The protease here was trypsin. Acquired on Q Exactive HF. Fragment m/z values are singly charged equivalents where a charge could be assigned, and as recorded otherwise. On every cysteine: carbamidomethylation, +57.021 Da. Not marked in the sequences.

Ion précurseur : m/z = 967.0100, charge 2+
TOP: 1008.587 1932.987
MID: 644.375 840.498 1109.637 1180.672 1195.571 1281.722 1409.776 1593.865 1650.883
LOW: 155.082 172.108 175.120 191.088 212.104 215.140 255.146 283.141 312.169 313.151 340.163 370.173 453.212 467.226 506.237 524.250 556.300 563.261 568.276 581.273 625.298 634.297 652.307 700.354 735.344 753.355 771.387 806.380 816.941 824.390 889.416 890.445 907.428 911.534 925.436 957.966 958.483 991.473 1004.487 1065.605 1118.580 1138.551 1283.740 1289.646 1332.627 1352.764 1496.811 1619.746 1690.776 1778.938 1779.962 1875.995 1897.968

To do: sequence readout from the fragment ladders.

Precursor: m/z 967.0100; charge: 2+; neutral mass: 1932.005 Da.

Stepping through the y ions from the C-terminus, beginning from water plus a proton (19.018):
y1 175.120: +156.102 = R
y? 644.375: +469.255 = residues left unassigned
y? 840.498: +196.123 = maybe P + V; order not shown
y? 911.534: +71.036 = A
y? 1008.587: +97.053 = P
y? 1109.637: +101.050 = T
y? 1180.672: +71.035 = A
y? 1281.722: +101.050 = T
y? 1352.764: +71.042 = A
y? 1409.776: +57.012 = G
y? 1496.811: +87.035 = S
y? 1593.865: +97.054 = P
y? 1650.883: +57.018 = G
y? 1778.938: +128.055 = maybe Q, or A + G; order not shown
y? 1875.995: +97.057 = P
What is left from the last y ion to MH+: 57.02 = G

b ions: N-terminus first, starting mass one proton (1.007):
b2 155.082: +154.075 = maybe G + P; order not shown
b3 212.104: +57.022 = G
b4 283.141: +71.037 = A
b5 340.163: +57.022 = G
b7 524.250: +184.087 = maybe P + S; order not shown
b8 581.273: +57.023 = G
b9 652.307: +71.034 = A
b10 753.355: +101.048 = T
b11 824.390: +71.035 = A
b12 925.436: +101.046 = T
b? 1289.646: +364.210 = residues left unassigned

Sequence with mass gaps: GPGAGPSGATATPA[gap 196.123][gap 469.255]R.

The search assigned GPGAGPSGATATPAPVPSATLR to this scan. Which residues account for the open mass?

Gap 196.123 -> PV (196.121)
Gap 469.255 -> PSATL (469.254)
The peptide's calculated mass is 1932.006 Da.

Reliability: 99%
Identified fragments: 155.08 b2, 175.12 y1, 212.10 b3, 215.14 TL internal, 255.15 a4, 283.14 b4, 312.17 a5, 313.15 AGPS internal, 340.16 b5, 467.23 PGAGPS internal, 506.24 b7-H2O, 524.25 b7, 563.26 b8-H2O, 581.27 b8, 634.30 b9-H2O, 644.38 y6, 652.31 b9, 735.34 b10-H2O, 753.36 b10, 806.38 b11-H2O, 816.94 y18-H2O 2+, 824.39 b11, 840.50 y8, 907.43 b12-H2O, 911.53 y9, 925.44 b12, 1004.49 b13-H2O, 1008.59 y10, 1109.64 y11, 1180.67 y12, 1281.72 y13, 1289.65 b16, 1352.76 y14, 1409.78 y15, 1496.81 y16, 1593.87 y17, 1650.88 y18, 1778.94 y20, 1876.00 y21